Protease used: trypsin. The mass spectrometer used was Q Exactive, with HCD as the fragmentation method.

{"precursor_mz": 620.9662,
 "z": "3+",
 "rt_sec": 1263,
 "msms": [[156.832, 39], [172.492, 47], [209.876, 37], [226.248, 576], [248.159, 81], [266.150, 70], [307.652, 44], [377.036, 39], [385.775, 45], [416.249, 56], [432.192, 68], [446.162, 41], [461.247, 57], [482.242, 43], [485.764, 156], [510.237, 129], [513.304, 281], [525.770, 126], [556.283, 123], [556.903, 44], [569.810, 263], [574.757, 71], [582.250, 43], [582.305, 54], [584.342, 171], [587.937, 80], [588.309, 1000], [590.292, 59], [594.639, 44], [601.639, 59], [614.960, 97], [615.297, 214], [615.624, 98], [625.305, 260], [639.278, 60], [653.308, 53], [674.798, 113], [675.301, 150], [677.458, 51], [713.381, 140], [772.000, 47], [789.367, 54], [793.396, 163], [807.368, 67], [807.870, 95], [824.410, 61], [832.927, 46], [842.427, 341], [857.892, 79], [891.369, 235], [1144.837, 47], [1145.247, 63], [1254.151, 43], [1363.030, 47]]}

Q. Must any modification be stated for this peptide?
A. Yes, modified as follows: phosphorylation on S6.

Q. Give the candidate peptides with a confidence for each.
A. VGQRDS[Phospho]PAKEEAPPATK (0.99)

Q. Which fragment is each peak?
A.
ion	m/z
y2	248.16
APP internal	266.15
y4	416.25
b9-H3PO4++	461.25
y9++	485.76
b9++	510.24
y5	513.30
b10-H3PO4++	525.77
b5	556.28
y11++	569.81
b10++	574.76
y6	584.34
precursor-H3PO4+++	588.31
b11-H3PO4++	590.29
precursor-H2O+++	614.96
precursor-NH3+++	615.30
b6-H3PO4	625.31
b11++	639.28
y12++	653.31
b12++	674.80
b12++ iso1	675.30
y7	713.38
b8-H3PO4	793.40
b15++	807.37
b15++ iso1	807.87
y8-H2O	824.41
y8	842.43
b16++	857.89
b8	891.37